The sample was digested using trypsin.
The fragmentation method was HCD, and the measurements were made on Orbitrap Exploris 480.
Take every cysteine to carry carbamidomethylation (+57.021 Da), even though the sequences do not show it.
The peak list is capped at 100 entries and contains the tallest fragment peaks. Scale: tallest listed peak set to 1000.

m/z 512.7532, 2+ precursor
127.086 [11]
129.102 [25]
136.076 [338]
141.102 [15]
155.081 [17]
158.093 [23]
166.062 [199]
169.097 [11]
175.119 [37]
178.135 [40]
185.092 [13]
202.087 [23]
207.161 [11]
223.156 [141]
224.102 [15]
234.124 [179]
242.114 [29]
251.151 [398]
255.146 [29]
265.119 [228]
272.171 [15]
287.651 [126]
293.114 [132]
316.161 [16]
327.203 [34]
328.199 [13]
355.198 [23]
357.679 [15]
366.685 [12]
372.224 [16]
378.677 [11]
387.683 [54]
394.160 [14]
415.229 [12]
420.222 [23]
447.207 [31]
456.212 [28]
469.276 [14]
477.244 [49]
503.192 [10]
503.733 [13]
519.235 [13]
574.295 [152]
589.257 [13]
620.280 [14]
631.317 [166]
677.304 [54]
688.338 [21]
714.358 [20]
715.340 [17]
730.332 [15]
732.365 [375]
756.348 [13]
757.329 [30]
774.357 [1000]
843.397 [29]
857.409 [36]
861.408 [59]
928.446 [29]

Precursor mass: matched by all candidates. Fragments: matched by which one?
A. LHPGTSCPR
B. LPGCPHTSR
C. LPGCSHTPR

A
The b and y ions that match come to 9 for A, 3 for B and 4 for C.

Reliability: secure, 99%
Peak annotations: 175.119 y1, 272.171 y2, 519.235 y4, 620.280 y5, 677.304 y6, 774.357 y7, 387.683 y7^2, 456.212 y8^2, 251.151 b2, 158.093 y1-17, 255.146 y2-17, 756.348 y7-18, 757.329 y7-17, 378.677 y7-18^2, 447.207 y8-18^2, 223.156 a2, 127.086 internal-PG-28, 155.081 internal-PG, 503.192 internal-PGTSC